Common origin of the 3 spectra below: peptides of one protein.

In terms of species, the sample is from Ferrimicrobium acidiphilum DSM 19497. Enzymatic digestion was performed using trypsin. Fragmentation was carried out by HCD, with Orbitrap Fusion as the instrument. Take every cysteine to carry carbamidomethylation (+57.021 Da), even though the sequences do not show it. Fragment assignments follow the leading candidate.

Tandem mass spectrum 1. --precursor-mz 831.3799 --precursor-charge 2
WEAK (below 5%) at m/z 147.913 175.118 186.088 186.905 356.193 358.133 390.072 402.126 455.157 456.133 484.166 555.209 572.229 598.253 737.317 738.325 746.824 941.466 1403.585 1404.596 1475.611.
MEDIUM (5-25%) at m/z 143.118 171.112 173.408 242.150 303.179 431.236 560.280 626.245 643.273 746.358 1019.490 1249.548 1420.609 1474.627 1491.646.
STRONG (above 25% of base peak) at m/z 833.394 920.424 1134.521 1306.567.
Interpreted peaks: y1 +R 175.118; y2 +Q 303.179; y4 +GA 431.236; y5 +E 560.280; y6 +W 746.358; y7 +S 833.394; y8 +S 920.424; y9 +V 1019.490; y10 +D 1134.521; y11 +D 1249.548; y12 +G 1306.567; y13 +N 1420.609; y14 +A 1491.646; b2 +AV 171.112; b3 +A 242.150; b4 +N 356.193; b7 +GDD 643.273; y13-NH3 1403.585; y14-NH3 1474.627; y14-H2O^2+ 737.317; b7-NH3 626.245; a2 143.118; internal AN 186.088; internal NGDD 402.126; y13-NH3 iso1 1404.596
Hits:
#1 AVANGDDVSSWEGAQR, probability 0.99

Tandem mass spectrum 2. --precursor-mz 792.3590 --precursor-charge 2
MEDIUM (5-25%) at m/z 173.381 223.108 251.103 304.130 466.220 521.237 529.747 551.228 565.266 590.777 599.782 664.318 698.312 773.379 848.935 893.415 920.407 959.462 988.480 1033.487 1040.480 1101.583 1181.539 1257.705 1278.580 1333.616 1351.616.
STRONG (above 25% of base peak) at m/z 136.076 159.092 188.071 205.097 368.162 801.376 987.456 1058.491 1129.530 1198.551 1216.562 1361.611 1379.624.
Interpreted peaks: y1 +W 205.097; y2 +Y 368.162; y7 920.407; y8 +I 1033.487; y10 +NM 1278.580; b5 551.228; b6 +I 664.318; b7 +H 801.376; b8 +W 987.456; b9 +A 1058.491; b9^2+ 529.747; b10 +A 1129.530; b10^2+ 565.266; b11 +S 1216.562; b12 +Y 1379.624; b9-H2O 1040.480; b9-NH3^2+ 521.237; b11-H2O 1198.551; b11-H2O^2+ 599.782; b12-H2O 1361.611; a7 773.379; a8 959.462; internal SY-CO 223.108; internal SY 251.103; internal HWAA 466.220; immonium Y 136.076; immonium W 159.092
Hits:
#1 GTFNMIHWAASYW, probability 0.99

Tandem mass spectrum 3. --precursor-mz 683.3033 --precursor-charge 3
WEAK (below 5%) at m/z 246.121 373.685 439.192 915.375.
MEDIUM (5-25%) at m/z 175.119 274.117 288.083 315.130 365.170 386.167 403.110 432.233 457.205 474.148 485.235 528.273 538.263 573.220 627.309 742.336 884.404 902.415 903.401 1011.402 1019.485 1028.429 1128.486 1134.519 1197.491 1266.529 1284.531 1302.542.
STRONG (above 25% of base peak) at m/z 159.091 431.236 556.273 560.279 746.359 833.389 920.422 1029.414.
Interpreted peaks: y1 +R 175.119; y4 +GAQ 431.236; y5 +E 560.279; y6 +W 746.359; y6^2+ 373.685; y7 +S 833.389; y8 +S 920.422; y9 +V 1019.485; y10 +D 1134.519; b5 386.167; b6 +A 457.205; b7 +V 556.273; b8 +A 627.309; b9 +N[Deamidated] 742.336; b12 +GDD 1029.414; b13 +V 1128.486; b15 +SS 1302.542; y6-NH3^2+ 365.170; y8-H2O 902.415; y8-NH3 903.401; b6-H2O 439.192; b7-H2O 538.263; b12-H2O 1011.402; b15-H2O 1284.531; internal SW-CO 246.121; internal SW 274.117; internal N[Deamidated]GD 288.083; internal AGGE 315.130; internal N[Deamidated]GDD 403.110; immonium W 159.091
Hits:
#1 AAGGEAVAN[Deamidated]GDDVSSWEGAQR, probability 0.98

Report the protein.
Putative short-chain type dehydrogenase/reductase (FEAC_14920, A0A0D8FTW6).

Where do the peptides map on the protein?
AAGGEAVANGDDVSSWEGAQR (62-82), AVANGDDVSSWEGAQR (67-82), GTFNMIHWAASYW (127-139).

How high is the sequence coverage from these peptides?
Coverage = 34/304 residues = 11%.